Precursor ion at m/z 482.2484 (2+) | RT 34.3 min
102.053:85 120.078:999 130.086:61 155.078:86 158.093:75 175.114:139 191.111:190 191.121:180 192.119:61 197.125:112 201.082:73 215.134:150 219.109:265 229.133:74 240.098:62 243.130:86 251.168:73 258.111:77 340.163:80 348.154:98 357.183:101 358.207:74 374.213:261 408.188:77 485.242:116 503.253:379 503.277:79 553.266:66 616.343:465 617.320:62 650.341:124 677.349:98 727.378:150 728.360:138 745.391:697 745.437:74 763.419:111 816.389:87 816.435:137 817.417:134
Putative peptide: FAEIEQAR
Match probability: 99%
PTMs: none | Monoisotopic mass: 962.4821 Da | Bonds covered: 5 of 7 | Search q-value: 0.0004 | Neutral mass: 962.482 Da | Order not fixed by the main ion series: Q6-R8
Labelled peaks: immonium E at 102.05, y1-NH3 at 158.09, a2 at 191.12, b2 at 219.11, y2-NH3 at 229.13, y4-H2O^2+ at 243.13, b3 at 348.15, y3-NH3 at 357.18, y3 at 374.21, y4-H2O at 485.24, y4 at 503.25, y5 at 616.34, y6-H2O at 727.38, y6-NH3 at 728.36, y6 at 745.39, y7 at 816.44

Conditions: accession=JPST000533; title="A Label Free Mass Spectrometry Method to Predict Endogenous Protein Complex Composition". The specimen is from Arabidopsis thaliana. The protease here was trypsin.